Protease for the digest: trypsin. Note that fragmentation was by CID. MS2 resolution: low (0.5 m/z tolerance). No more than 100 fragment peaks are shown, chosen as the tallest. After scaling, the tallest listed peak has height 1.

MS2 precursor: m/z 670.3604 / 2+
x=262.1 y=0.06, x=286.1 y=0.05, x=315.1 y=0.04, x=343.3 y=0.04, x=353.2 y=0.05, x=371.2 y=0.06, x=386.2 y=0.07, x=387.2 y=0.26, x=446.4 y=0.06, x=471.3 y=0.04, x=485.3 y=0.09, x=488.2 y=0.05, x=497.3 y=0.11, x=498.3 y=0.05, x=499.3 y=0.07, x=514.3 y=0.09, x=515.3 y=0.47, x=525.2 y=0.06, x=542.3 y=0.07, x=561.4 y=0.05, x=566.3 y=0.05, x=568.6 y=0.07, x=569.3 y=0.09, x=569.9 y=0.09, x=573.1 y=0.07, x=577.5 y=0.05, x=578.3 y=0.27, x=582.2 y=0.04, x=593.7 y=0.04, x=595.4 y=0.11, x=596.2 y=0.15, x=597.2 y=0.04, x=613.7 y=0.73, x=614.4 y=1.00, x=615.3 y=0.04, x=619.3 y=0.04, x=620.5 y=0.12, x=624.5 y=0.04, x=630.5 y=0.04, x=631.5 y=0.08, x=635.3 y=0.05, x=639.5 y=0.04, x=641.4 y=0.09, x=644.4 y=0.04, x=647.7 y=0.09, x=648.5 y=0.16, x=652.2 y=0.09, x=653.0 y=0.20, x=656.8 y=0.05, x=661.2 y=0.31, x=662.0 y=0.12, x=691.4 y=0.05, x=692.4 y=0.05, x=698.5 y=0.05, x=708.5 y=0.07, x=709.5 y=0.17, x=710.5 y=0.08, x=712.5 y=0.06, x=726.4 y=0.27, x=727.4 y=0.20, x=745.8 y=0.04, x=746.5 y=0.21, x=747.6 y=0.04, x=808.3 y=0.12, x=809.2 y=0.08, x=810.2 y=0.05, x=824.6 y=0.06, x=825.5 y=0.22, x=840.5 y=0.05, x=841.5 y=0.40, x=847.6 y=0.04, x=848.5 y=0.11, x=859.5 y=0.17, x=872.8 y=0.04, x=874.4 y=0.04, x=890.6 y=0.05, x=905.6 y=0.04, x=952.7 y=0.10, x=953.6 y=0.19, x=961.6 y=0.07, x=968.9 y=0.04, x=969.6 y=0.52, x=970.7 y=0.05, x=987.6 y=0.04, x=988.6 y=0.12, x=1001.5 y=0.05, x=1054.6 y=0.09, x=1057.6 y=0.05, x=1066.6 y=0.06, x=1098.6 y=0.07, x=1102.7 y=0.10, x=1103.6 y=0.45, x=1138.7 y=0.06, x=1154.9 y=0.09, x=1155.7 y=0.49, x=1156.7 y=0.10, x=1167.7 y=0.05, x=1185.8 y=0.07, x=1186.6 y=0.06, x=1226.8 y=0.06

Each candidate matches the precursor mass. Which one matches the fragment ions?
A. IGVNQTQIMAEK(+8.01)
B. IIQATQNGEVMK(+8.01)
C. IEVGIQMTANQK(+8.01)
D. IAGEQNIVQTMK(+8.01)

D, namely IAGEQNIVQTMK(+8.01).

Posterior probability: 99%
Fragment annotation: 387.2 y3, 515.3 y4, 614.4 y5, 727.4 y6, 841.5 y7, 969.6 y8, 485.3 y8++, 1098.6 y9, 1155.7 y10, 578.3 y10++, 613.7 y11++, 371.2 b4, 499.3 b5, 726.4 b7, 825.5 b8, 953.6 b9, 1054.6 b10, 1185.8 b11, 497.3 y4-H2O, 824.6 y7-NH3, 1138.7 y10-NH3, 353.2 b4-H2O, 595.4 b6-H2O, 708.5 b7-H2O, 1167.7 b11-H2O, 343.3 a4, 471.3 a5, 709.5 y6-H2O or b7-NH3, 661.2 prec-H2O++, 615.3 y5 13C, 970.7 y8 13C, 1156.7 y10 13C, 1186.6 b11 13C